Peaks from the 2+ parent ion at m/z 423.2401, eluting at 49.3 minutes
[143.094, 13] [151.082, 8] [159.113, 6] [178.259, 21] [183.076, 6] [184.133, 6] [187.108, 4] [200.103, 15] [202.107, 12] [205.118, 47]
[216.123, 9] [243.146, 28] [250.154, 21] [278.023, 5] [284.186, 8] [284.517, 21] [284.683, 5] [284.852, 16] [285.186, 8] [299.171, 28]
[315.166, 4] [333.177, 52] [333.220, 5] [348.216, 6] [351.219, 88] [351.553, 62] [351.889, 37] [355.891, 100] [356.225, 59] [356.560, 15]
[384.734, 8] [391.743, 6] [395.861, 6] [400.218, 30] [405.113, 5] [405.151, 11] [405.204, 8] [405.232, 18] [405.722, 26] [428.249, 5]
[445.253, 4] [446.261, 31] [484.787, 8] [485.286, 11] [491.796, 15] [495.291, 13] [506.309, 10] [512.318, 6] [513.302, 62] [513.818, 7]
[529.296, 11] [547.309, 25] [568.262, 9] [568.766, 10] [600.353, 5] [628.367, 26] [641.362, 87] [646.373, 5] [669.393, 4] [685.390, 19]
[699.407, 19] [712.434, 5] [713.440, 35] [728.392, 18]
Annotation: 641.362 is b6 | 513.302 is b5 | 333.177 is y3 | 205.118 is y2 | 446.261 is y4 | 400.218 is b4 | 299.171 is b3 | 628.367 is y6-H2O | 547.309 is y5 | 728.392 is b7 | 200.103 is b2 | 495.291 is b5-H2O | 529.296 is y5-H2O | 183.076 is b2-NH3 | 428.249 is y4-H2O | 646.373 is y6 | 315.166 is y3-H2O | 187.108 is y2-H2O
ID: AQVTLQSV (almost certain)
Chemical formula: C36H64N10O13
Calculated mass: 844.4654 Da
Precursor error: +0.3 ppm
Share of listed intensity explained: 37%
Bonds covered: 6 of 7
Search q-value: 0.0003
Species: Homo sapiens
Neutral mass: 844.466 Da
Residues whose order the peaks leave open: A1-Q2

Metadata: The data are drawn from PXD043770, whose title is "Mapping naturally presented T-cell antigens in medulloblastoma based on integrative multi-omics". The material is from Homo sapiens. Tissue lysed in CHAPS buffer; HLA-I (W6/32) and HLA-II (Tü39/L243) immunoaffinity purification, TFA elution, ultrafiltration; some ZipTip C18 desalted, others direct injection; label-free DDA on Orbitrap Fusion Lumos. Sample conditions: material: brain tumor tissue; clinical group: medulloblastoma; extract: HLA class I immunoprecipitation (W6/32). Digestion: none; peptides measured without protease treatment. Mass spectrometer Orbitrap Fusion Lumos, fragmentation CID.